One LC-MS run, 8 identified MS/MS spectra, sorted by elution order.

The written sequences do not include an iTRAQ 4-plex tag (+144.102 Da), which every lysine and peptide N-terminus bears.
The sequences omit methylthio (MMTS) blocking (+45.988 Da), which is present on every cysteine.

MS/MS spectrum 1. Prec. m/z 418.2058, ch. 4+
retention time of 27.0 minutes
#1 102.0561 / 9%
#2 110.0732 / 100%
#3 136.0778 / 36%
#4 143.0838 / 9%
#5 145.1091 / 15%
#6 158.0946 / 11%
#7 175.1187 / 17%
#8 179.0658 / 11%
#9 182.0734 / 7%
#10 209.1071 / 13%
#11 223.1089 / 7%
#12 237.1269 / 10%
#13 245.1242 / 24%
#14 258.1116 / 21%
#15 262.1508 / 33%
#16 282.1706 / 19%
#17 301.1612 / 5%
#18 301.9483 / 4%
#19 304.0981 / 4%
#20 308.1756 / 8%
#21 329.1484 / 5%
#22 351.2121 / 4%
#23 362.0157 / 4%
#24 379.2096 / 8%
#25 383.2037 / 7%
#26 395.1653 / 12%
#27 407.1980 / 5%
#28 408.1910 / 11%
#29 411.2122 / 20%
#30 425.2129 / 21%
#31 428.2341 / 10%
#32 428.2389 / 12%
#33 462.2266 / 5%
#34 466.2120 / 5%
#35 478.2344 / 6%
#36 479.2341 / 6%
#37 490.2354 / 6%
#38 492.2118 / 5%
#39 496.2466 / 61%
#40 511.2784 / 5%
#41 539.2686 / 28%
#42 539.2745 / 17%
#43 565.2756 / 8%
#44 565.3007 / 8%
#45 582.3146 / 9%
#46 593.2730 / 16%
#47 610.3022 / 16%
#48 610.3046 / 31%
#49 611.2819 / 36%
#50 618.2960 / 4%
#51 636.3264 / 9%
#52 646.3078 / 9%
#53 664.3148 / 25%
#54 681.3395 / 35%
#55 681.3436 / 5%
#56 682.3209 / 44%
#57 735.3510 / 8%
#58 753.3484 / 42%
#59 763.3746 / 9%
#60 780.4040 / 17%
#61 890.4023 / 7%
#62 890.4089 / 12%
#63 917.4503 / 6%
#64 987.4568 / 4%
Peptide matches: {"HEQAAVHAADAYSR": "confident, 99%"}
Taxon: Acidithiobacillus ferrooxidans | Order not fixed by the main ion series: none
Peak annotations:
m/z 175.1187: y1
m/z 262.1508: y2
m/z 425.2129: y3
m/z 496.2466: y4
m/z 611.2819: y5
m/z 682.3209: y6
m/z 753.3484: y7
m/z 890.4089: y8
m/z 282.1706: b1
m/z 411.2122: b2
m/z 539.2686: b3
m/z 610.3046: b4
m/z 681.3436: b5
m/z 780.4040: b6
m/z 158.0946: y1-NH3
m/z 245.1242: y2-NH3
m/z 407.1980: y3-H2O
m/z 408.1910: y3-NH3
m/z 478.2344: y4-H2O
m/z 479.2341: y4-NH3
m/z 735.3510: y7-H2O
m/z 593.2730: b4-NH3
m/z 664.3148: b5-NH3
m/z 763.3746: b6-NH3
m/z 511.2784: a3
m/z 582.3146: a4
m/z 379.2096: internal AAVH
m/z 395.1653: internal HAAD
m/z 102.0561: E immonium
m/z 110.0732: H immonium
m/z 136.0778: Y immonium
m/z 145.1091: cleaved tag

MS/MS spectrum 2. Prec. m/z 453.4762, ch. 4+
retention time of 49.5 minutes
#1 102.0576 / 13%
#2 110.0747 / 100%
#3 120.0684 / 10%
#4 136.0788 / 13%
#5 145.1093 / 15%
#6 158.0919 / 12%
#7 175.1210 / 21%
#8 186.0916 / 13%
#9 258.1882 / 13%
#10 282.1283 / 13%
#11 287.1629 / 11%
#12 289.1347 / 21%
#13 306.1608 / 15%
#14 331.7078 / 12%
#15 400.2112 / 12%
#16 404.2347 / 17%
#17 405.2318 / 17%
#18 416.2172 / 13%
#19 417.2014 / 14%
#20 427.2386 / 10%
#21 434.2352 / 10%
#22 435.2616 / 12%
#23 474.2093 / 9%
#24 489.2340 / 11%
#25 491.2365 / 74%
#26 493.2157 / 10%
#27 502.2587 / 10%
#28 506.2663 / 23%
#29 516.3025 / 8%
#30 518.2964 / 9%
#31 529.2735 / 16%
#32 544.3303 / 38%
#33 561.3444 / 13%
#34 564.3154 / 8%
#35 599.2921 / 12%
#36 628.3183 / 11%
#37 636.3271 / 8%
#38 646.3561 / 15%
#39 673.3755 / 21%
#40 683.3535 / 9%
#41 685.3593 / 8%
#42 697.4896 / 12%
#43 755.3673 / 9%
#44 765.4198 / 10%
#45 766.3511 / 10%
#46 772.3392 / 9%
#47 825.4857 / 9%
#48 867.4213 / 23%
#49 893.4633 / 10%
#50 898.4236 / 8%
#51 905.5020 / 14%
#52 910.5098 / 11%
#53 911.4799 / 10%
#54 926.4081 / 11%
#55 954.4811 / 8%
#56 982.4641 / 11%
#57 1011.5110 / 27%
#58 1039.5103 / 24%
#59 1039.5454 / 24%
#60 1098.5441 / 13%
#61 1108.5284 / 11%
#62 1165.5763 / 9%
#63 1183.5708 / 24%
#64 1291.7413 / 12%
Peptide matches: {"LFREYGESGHGQMR": "probable, 90%"}
Taxon: Acidithiobacillus ferrooxidans | Order not fixed by the main ion series: L1-Y5, G6-E7, S8-G9, G11-Q12
Peak annotations:
m/z 175.1210: y1
m/z 306.1608: y2
m/z 491.2365: y4
m/z 772.3392: y7
m/z 427.2386: b5^2
m/z 1039.5454: b7
m/z 1183.5708: b9
m/z 158.0919: y1-NH3
m/z 289.1347: y2-NH3
m/z 474.2093: y4-NH3
m/z 544.3303: b3-NH3
m/z 673.3755: b4-NH3
m/z 893.4633: b6-NH3
m/z 1165.5763: b9-H2O
m/z 145.1093: cleaved tag

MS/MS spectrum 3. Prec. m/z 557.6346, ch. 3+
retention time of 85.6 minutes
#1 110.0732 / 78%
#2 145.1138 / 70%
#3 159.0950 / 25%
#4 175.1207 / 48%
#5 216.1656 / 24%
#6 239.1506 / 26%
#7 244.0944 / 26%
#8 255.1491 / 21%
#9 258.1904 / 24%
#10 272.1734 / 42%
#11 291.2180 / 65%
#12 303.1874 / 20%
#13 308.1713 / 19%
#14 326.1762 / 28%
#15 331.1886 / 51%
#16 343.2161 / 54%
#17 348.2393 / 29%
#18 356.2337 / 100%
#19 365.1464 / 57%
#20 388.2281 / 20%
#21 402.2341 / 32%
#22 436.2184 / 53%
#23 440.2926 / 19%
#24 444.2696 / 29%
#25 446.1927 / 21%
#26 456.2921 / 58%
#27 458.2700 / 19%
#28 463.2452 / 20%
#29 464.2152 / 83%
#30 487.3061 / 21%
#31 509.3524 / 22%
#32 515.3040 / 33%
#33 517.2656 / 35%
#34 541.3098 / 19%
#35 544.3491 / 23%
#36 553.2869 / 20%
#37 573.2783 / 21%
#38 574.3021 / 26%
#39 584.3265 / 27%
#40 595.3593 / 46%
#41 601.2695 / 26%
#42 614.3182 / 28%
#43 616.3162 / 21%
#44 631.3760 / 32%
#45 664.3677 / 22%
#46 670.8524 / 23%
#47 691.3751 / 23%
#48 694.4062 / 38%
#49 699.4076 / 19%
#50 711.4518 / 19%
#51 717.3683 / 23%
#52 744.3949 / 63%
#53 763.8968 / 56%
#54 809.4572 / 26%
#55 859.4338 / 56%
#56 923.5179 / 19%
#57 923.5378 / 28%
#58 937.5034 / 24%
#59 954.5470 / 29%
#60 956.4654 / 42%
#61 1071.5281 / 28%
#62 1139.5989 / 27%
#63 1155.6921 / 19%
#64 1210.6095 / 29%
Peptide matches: {"WLASDQDVRLPAR": "confident, 99%"}
Taxon: Acidithiobacillus ferrooxidans | Order not fixed by the main ion series: S4-D5, Q6-D7, V8-R9, L10-A12
Peak annotations:
m/z 175.1207: y1
m/z 456.2921: y4
m/z 711.4518: y6
m/z 356.2337: y6^2
m/z 954.5470: y8
m/z 614.3182: y11^2
m/z 331.1886: b1
m/z 444.2696: b2
m/z 515.3040: b3
m/z 717.3683: b5
m/z 326.1762: y3-NH3
m/z 595.3593: y5-NH3
m/z 809.4572: y7-NH3
m/z 937.5034: y8-NH3
m/z 1139.5989: y10-NH3
m/z 1210.6095: y11-NH3
m/z 584.3265: b4-H2O
m/z 487.3061: a3

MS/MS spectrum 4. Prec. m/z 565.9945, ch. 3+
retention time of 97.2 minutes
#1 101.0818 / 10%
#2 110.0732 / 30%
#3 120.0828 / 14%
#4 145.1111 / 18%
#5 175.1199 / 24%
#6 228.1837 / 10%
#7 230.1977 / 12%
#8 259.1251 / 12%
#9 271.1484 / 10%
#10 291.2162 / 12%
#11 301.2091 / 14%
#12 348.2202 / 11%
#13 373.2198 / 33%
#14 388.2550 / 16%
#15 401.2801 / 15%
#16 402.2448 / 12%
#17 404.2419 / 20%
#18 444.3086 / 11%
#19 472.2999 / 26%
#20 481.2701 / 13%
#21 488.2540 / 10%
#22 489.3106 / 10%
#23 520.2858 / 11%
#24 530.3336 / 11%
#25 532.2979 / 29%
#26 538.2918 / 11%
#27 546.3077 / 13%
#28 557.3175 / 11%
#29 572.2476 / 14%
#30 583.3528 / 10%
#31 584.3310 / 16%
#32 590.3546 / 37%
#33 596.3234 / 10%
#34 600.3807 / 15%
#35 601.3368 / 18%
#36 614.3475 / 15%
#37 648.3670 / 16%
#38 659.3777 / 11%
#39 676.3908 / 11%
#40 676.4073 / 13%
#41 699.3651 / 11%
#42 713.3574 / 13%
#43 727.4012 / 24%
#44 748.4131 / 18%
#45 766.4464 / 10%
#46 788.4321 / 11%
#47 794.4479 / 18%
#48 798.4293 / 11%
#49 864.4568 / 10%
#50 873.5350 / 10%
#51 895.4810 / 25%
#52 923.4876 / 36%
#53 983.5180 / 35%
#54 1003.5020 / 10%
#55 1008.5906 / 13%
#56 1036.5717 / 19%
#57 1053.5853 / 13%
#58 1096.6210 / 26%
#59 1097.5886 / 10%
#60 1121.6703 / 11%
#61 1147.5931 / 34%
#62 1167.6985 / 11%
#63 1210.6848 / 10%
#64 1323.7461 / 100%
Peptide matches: {"LDPLIGRQEELIR": "confident, 99%"}
Taxon: Acidithiobacillus ferrooxidans | Order not fixed by the main ion series: L1-D2, P3-L4, I5-Q8
Peak annotations:
m/z 175.1199: y1
m/z 401.2801: y3
m/z 530.3336: y4
m/z 659.3777: y5
m/z 557.3175: y9^2
m/z 373.2198: b2
m/z 583.3528: b4
m/z 648.3670: b10^2
m/z 983.5180: y8-NH3
m/z 1096.6210: y9-NH3
m/z 230.1977: a1
m/z 145.1111: cleaved tag

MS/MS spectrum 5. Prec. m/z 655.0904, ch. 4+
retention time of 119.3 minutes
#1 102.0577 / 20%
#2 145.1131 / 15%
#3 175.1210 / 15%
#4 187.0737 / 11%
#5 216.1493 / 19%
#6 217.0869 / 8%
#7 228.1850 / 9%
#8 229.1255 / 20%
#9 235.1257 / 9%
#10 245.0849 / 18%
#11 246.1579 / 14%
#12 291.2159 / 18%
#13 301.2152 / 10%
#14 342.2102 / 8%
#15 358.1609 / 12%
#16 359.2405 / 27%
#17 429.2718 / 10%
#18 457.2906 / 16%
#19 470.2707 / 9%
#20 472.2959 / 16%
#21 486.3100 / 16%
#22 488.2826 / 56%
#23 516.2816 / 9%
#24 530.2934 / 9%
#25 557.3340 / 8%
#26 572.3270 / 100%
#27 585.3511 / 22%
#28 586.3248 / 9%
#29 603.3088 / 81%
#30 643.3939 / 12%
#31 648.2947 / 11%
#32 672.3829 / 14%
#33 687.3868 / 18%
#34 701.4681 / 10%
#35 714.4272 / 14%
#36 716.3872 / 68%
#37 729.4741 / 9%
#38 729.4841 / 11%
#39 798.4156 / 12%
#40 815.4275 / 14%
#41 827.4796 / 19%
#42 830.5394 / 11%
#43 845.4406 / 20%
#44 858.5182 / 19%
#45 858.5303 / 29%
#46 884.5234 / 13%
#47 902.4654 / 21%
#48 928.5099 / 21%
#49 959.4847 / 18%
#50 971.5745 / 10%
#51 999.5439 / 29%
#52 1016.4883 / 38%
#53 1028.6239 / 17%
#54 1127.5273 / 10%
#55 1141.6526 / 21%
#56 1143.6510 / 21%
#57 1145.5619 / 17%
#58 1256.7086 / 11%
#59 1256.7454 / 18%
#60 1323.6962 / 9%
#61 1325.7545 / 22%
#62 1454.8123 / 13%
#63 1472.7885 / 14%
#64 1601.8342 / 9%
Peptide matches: {"AIQKELGDLSEEGGGELDELAR": "confident, 99%"}
Taxon: Acidithiobacillus ferrooxidans | Order not fixed by the main ion series: I2-Q3
Peak annotations:
m/z 175.1210: y1
m/z 246.1579: y2
m/z 359.2405: y3
m/z 488.2826: y4
m/z 603.3088: y5
m/z 716.3872: y6
m/z 845.4406: y7
m/z 902.4654: y8
m/z 959.4847: y9
m/z 1016.4883: y10
m/z 1145.5619: y11
m/z 216.1493: b1
m/z 457.2906: b3
m/z 729.4841: b4
m/z 858.5303: b5
m/z 486.3100: b6^2
m/z 1028.6239: b7
m/z 1143.6510: b8
m/z 572.3270: b8^2
m/z 1256.7454: b9
m/z 672.3829: b10^2
m/z 1601.8342: b12
m/z 229.1255: y2-NH3
m/z 342.2102: y3-NH3
m/z 470.2707: y4-H2O
m/z 1127.5273: y11-H2O
m/z 1325.7545: b10-H2O
m/z 1454.8123: b11-H2O
m/z 830.5394: a5
m/z 358.1609: internal ELD
m/z 643.3939: internal IQKE

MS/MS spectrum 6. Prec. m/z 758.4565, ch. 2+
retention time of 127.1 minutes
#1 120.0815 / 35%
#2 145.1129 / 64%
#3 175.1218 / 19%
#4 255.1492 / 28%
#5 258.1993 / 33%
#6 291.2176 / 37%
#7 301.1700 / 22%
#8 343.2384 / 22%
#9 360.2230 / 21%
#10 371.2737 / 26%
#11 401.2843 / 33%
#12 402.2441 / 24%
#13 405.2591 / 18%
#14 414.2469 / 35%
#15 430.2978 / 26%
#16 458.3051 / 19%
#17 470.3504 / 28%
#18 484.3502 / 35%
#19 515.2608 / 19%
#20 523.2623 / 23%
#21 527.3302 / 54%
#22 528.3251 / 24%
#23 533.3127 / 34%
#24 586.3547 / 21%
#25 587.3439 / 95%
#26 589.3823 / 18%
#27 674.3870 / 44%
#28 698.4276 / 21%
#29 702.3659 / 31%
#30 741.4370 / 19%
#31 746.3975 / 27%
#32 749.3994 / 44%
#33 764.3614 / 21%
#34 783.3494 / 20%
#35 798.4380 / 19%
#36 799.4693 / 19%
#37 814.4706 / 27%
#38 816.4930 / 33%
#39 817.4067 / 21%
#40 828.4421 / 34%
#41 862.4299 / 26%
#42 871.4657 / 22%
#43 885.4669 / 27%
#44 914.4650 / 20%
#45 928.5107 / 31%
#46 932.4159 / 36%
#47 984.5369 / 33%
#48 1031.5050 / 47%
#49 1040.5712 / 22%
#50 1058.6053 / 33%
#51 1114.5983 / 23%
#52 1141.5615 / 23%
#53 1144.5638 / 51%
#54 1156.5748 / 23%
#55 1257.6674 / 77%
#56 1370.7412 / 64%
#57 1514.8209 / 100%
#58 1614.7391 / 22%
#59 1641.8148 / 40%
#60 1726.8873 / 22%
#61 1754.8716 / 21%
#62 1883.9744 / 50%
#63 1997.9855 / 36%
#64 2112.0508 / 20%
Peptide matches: {"LSLELGGLALNK": "probable, 90%"}
Taxon: Acidithiobacillus ferrooxidans | Order not fixed by the main ion series: L1-S2, A9-L10
Peak annotations:
m/z 291.2176: y1
m/z 405.2591: y2
m/z 589.3823: y4
m/z 816.4930: y7
m/z 1058.6053: y9
m/z 586.3547: y10^2
m/z 458.3051: b3
m/z 587.3439: b4
m/z 814.4706: b7
m/z 799.4693: y7-NH3

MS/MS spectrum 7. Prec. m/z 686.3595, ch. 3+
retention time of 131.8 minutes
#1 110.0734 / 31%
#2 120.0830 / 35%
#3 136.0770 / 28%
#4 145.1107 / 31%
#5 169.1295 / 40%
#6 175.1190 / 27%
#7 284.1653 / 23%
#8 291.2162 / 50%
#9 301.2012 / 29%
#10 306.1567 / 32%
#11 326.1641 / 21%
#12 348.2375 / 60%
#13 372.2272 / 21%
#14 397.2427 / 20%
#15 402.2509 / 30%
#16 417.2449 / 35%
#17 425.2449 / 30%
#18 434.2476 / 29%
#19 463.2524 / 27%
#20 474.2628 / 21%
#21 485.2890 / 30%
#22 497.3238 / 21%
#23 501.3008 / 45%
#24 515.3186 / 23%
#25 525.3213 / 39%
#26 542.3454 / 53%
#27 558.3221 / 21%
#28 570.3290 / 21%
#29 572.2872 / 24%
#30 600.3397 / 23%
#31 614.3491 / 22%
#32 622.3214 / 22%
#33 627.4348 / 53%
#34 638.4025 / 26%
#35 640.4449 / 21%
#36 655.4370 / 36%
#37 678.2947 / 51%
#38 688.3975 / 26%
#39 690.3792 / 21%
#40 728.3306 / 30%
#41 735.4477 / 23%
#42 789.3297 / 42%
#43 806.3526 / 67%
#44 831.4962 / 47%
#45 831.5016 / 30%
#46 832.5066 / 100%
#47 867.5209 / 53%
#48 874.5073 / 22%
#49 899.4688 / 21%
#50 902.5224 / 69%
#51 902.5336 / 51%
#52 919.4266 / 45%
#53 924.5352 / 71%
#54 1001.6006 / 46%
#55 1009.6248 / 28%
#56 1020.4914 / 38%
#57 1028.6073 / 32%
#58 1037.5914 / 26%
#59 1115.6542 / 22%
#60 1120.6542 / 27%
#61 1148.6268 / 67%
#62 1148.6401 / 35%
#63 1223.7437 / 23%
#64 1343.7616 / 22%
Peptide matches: {"RLQIPDGLTLQGWEMR": "confident, 99%"}
Taxon: Acidithiobacillus ferrooxidans | Order not fixed by the main ion series: R1-Q3, P5-D6, T9-L10, G12-E14
Peak annotations:
m/z 175.1190: y1
m/z 306.1567: y2
m/z 678.2947: y5
m/z 806.3526: y6
m/z 1020.4914: y8
m/z 542.3454: b3
m/z 655.4370: b4
m/z 867.5209: b6
m/z 924.5352: b7
m/z 789.3297: y6-NH3
m/z 525.3213: b3-NH3
m/z 638.4025: b4-NH3
m/z 1120.6542: b9-H2O
m/z 145.1107: cleaved tag

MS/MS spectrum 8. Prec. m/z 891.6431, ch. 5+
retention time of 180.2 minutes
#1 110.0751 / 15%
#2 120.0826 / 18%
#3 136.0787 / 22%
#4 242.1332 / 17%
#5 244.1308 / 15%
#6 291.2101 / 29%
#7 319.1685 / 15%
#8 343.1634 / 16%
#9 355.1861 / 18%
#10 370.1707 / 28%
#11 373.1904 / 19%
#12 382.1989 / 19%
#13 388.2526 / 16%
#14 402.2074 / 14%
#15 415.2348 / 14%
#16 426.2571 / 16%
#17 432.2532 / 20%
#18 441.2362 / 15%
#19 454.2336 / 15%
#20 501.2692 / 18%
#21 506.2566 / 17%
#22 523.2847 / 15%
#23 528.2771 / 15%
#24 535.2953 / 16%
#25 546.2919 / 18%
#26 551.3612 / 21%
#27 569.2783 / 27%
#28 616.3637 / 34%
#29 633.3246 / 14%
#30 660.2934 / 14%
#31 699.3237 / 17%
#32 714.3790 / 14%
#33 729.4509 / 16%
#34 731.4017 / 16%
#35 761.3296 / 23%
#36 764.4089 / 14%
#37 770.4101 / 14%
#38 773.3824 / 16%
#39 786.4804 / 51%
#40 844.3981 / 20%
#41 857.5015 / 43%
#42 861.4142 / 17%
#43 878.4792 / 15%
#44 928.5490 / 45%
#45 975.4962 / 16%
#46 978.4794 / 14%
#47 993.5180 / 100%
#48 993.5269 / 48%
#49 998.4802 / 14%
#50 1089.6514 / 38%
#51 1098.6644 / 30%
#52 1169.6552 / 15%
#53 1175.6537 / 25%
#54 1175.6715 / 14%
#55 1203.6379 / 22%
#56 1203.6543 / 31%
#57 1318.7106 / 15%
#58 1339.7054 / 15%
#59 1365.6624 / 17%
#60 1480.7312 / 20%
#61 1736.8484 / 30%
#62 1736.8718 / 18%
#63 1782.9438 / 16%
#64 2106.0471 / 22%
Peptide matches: {"IRHPTEDPLYNQQPSGQVYEPLNEDACAGLAAGLALLGSR": "probable, 90%"}
Taxon: Acidithiobacillus ferrooxidans | Order not fixed by the main ion series: I1-H3, P4-E6, P8-L9, Y10-Q13, P14-Q17, V18-A26, C27-A28, G29-L30, L34-L36, G38-R40
Peak annotations:
m/z 319.1685: y3
m/z 432.2532: y4
m/z 729.4509: y7
m/z 786.4804: y8
m/z 928.5490: y10
m/z 1098.6644: y12
m/z 1318.7106: y14
m/z 551.3612: b3
m/z 878.4792: b6
m/z 993.5269: b7
m/z 1203.6543: b9
m/z 1736.8718: b13
m/z 2106.0471: b17
m/z 415.2348: y4-NH3
m/z 975.4962: b7-H2O
m/z 1175.6537: a9
m/z 370.1707: internal QPSG

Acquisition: Origin (species): Acidithiobacillus ferrooxidans ATCC 53993. Conditions of this sample: strain: ATCC 53993; material: cells; itraq mix: control (114), adapted to 100 mM CdSO4 (115), 60 min shock in 75 mM CdSO4 (116). Cleaved with trypsin. Data acquired on TripleTOF 5600.